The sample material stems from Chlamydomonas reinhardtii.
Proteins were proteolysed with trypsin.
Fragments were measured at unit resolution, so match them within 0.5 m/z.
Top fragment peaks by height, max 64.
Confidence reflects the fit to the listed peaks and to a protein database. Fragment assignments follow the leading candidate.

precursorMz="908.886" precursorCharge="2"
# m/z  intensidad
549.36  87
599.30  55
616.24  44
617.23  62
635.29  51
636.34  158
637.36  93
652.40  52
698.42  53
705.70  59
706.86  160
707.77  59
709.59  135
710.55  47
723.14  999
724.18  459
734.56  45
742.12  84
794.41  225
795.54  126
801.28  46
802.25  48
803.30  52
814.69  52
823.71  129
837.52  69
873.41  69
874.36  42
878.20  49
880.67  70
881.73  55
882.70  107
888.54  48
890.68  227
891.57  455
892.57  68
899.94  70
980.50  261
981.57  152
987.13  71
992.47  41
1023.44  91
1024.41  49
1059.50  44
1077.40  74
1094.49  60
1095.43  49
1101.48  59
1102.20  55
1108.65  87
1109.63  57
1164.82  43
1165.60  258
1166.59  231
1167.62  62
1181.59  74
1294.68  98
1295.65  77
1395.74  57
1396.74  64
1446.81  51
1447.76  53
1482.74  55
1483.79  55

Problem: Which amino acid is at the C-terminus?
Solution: Arginine (R)

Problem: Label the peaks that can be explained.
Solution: 549.36: y4, 636.34: y5 +S, 794.41: y7 +AS, 980.50: y9 +AD, 1108.65: y10 +Q, 1165.60: y11 +G, 1294.68: y12 +E, 1395.74: y13 +T, 698.42: y13²⁺, 1482.74: y14 +S, 742.12: y14²⁺, 823.71: y15²⁺ +Y, 652.40: b6, 837.52: b8 +GQ, 1023.44: b10 +AD, 1094.49: b11 +A, 1181.59: b12 +S, 635.29: b6-NH3, 1077.40: b11-NH3, 899.94: prec-H2O²⁺, 795.54: y7 13C, 981.57: y9 13C, 1024.41: b10 13C, 1095.43: b11 13C, 1109.63: y10 13C, 1166.59: y11 13C, 1295.65: y12 13C, 1483.79: y14 13C

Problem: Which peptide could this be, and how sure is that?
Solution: GNYSTEGQADASSSWTR - almost certain

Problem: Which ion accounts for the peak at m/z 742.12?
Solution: Ion y14²⁺ is the peak at m/z 742.12: the last 14 residues (STEGQADASSSWTR), charge 2+.

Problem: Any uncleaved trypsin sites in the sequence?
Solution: It has none.